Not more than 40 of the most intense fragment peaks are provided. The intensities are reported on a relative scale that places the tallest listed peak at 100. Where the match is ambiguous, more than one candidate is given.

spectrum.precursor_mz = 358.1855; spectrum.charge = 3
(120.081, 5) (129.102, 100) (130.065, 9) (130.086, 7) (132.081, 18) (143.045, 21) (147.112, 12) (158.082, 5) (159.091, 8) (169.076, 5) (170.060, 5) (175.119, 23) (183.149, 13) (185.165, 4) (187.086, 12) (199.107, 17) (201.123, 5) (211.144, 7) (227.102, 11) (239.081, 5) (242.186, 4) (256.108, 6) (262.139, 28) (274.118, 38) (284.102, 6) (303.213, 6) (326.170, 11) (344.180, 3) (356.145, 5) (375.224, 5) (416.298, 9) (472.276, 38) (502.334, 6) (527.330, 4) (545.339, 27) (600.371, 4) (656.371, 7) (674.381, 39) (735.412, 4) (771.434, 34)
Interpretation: DWPEEIKR
Confidence in the match: high, 99%
Monoisotopic mass: 1071.5349 Da; Intensity explained: 36%; Bonds covered: 6 of 7; Neutral mass: 1071.535 Da; Residues the ladder does not order: D1-W2
Peak labels: W immonium (159.091), y1 (175.119), a2 (274.118), b2-H2O (284.102), y2 (303.213), int(PEE) (356.145), y3 (416.298), y4-H2O (527.330), y4 (545.339), y5-H2O (656.371), y5 (674.381), y6 (771.434)

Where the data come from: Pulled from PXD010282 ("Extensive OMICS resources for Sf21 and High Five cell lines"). Organisms in this study: Spodoptera frugiperda and Trichoplusia ni. Conditions of this sample: strain: Sf21; material: cells; extract: tryptic peptides, high pH reversed-phase prefractionated; method: MaxQuant Andromeda peak list, HCD FTMS. Digestion enzyme: trypsin. Fragments with a clear isotope pattern were recalculated as singly charged ions.